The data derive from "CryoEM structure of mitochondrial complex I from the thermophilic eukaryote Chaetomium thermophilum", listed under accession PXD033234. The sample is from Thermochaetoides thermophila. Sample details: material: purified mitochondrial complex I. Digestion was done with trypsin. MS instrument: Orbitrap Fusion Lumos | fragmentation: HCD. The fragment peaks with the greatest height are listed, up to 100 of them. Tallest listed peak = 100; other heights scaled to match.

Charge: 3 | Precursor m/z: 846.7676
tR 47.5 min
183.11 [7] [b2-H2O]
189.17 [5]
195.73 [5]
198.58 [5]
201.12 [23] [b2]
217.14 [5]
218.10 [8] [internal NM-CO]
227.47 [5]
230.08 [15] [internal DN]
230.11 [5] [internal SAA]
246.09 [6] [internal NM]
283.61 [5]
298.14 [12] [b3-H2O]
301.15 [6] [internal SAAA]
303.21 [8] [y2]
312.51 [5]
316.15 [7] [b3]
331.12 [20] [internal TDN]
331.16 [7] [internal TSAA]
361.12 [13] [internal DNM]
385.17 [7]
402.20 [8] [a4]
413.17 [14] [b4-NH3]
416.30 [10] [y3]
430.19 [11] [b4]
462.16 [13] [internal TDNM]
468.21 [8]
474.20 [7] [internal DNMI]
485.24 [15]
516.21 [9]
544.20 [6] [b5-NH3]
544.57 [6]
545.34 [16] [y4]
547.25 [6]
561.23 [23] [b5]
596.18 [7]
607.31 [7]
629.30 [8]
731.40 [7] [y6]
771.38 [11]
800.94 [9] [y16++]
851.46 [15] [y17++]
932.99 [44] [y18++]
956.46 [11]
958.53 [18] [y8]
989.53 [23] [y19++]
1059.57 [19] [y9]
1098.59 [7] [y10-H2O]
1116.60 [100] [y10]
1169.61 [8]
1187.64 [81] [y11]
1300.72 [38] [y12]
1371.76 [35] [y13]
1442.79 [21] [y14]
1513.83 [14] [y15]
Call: VTDNMIYTSAAALAGTLNADEIRK (prob. 99%)
Mods: none
Mass error: +0.6 ppm
Protein match: Malic enzyme-like protein (CTHT_0062150, G0SE23)
Protein's organism: Chaetomium thermophilum
Order not shown by the fragments: V1-T2, L17-N18, A19-D20, R23-K24